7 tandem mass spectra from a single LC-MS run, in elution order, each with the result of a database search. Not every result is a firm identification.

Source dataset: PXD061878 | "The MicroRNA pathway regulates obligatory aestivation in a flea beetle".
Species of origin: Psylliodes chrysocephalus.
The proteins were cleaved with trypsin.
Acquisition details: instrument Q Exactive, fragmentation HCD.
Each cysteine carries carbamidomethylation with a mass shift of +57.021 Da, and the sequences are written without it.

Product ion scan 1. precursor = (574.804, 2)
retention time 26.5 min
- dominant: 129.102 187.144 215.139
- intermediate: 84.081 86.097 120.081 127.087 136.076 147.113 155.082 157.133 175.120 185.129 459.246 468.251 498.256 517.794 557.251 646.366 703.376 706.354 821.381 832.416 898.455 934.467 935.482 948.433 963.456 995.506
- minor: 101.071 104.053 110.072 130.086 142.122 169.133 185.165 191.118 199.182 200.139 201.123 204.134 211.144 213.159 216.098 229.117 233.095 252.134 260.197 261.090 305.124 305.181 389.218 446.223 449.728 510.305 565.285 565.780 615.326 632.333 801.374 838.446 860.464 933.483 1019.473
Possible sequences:
* TIIDTCGQIK, 0.90
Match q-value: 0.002 | Protein's organism: Psylliodes chrysocephalus
Matched peaks: 187.144 (a2); 215.139 (b2); 129.102 (y1-H2O); 934.467 (y8); 86.097 (imm. L/I); 84.081 (imm. K-NH3); 821.381 (y7); 147.113 (y1); 706.354 (y6); 260.197 (y2); 101.071 (imm. Q); 130.086 (y1-NH3)

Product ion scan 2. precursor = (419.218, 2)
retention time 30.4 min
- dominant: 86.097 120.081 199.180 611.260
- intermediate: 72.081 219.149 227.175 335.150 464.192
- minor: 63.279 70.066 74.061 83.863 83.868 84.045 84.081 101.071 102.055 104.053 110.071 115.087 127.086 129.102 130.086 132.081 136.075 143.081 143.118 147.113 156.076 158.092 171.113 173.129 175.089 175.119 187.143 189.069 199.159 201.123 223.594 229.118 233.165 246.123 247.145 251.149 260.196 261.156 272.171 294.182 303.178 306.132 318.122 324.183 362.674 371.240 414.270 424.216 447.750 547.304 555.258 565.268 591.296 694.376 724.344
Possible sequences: none found

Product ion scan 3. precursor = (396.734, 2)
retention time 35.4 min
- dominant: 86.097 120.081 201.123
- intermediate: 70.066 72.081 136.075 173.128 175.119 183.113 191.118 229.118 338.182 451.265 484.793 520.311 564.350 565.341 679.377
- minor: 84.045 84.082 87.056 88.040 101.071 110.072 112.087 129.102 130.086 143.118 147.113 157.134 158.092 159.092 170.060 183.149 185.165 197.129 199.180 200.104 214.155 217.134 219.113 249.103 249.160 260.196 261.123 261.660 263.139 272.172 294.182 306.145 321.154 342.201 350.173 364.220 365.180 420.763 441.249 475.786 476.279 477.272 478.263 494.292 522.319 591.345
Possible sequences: no confident match

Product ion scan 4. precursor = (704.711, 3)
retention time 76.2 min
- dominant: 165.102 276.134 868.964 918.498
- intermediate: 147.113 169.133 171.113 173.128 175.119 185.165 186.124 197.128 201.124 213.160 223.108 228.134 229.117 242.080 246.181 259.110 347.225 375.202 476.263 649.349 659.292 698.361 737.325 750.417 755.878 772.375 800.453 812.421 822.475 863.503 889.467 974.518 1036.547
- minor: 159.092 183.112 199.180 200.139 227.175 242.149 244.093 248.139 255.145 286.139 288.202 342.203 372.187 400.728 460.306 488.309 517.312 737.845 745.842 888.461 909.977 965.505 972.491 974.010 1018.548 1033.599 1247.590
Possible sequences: not identified

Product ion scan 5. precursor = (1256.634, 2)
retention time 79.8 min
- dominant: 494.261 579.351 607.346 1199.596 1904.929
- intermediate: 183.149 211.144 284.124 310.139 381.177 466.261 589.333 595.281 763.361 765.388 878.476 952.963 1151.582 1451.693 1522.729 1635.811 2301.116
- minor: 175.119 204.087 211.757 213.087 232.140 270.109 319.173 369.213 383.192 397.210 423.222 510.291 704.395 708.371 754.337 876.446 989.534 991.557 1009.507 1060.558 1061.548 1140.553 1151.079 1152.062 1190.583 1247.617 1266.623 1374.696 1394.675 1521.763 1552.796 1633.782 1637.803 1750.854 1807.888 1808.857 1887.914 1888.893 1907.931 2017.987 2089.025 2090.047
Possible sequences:
* LPPDALPGDLAGQDCILGLEFSGR as its M+1 isotope, 0.90
Matched peaks: 1904.929 (y18); 607.346 (b6); 494.261 (b5); 1199.596 (y23²⁺); 579.351 (a6); 952.963 (y18²⁺); 183.149 (a2); 1151.582 (y10); 765.388 (y7); 381.177 (internal PPDA); 211.144 (b2); 1635.811 (y15); 1451.693 (y13); 310.139 (internal PPD); 595.281 (y5); 1522.729 (y14); 2301.116 (y22); 878.476 (y8); 284.124 (internal PDA); 589.333 (b6-H2O); 1247.617 (prec-NH3²⁺); 1266.623 (y11); 397.210 (internal PDAL); 876.446 (b9); 2017.987 (y19); 423.222 (b4); 319.173 (y3); 1009.507 (y19²⁺); 1060.558 (b11); 1807.888 (y17); 989.534 (b10); 1887.914 (y18-NH3); 708.371 (y6); 1394.675 (y12); 991.557 (y9); 1151.079 (y22²⁺); 270.109 (internal PGD); 232.140 (y2); 175.119 (y1); 2089.025 (y20); 1750.854 (y16); 1190.583 (y23-H2O²⁺); 1633.782 (b16); 704.395 (b7); 213.087 (internal PD); 383.192 (internal LPGD)

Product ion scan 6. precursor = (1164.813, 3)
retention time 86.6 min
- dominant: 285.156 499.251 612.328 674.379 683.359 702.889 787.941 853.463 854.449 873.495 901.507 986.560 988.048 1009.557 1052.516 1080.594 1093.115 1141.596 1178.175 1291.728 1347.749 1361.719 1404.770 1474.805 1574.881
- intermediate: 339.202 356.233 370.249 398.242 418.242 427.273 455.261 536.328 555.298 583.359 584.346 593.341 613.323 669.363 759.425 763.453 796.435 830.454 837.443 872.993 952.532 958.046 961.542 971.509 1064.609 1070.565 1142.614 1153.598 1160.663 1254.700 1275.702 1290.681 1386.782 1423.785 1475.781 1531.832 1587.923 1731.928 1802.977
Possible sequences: no peptide assigned
Some peaks fit a peptide that may have been co-isolated: AGAVLDAGSIIASLELDDASLVTK/2 at m/z 1165.13, with 1290.681 (y12); 1361.719 (y13); 1474.805 (y14); 1731.928 (y17); 1802.977 (y18)

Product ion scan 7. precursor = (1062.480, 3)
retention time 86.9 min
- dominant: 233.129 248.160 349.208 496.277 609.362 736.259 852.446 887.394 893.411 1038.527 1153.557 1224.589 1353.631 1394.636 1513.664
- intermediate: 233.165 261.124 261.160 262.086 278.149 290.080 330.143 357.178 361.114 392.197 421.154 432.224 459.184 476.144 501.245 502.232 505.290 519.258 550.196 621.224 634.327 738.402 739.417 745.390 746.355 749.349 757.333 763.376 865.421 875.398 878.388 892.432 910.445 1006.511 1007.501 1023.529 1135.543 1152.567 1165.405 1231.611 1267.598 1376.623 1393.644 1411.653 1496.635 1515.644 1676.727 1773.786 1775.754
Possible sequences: not identified